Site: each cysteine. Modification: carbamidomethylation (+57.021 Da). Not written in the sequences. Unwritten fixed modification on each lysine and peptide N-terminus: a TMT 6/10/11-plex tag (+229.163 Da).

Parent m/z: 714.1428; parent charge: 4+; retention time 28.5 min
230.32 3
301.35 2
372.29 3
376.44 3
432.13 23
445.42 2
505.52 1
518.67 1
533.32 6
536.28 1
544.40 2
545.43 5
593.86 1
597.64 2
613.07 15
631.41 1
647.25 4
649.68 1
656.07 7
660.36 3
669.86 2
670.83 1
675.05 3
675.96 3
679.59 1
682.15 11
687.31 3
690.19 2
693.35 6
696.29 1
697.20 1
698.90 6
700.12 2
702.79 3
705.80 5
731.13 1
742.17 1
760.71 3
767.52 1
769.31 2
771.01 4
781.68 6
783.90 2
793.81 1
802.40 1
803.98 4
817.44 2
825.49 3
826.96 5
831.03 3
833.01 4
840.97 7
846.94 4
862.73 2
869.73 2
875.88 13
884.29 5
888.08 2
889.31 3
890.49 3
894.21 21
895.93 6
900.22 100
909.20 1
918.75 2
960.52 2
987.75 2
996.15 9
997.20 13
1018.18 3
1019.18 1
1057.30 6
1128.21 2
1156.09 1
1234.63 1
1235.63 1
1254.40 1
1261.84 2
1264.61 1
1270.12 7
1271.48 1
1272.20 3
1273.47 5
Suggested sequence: SQVSEEEGKEVESDKEK
Chance of being right: 99%
Competing matches: none close
Mods: only the fixed ones
Elemental formula: C110[13C]16H209N25[15N]4O44
Error: -0.2 ppm
Share of listed intensity explained: 16%
Bonds covered: 6 of 16
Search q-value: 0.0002
Neutral mass: 2852.542 Da
Interpreted peaks: 376.44 (y1), 432.13 (y3(2+)), 918.75 (y10(2+)), 613.07 (y10(3+)), 889.31 (b6), 781.68 (b10(2+)), 831.03 (b11(2+)), 996.15 (b14(2+))

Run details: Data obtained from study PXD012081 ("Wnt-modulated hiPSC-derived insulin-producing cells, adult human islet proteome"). The sample derives from Homo sapiens. Recorded for this sample: run type: fraction series; material: hiPSC-derived pancreatic endocrine cells and adult pancreatic islets (mixed in TMT pool); extract: basic pH reversed-phase peptide fraction. The proteins had been digested by trypsin. Recorded with CID fragmentation (instrument: Orbitrap Fusion). Low-resolution MS/MS; allow 0.5 m/z on fragment masses.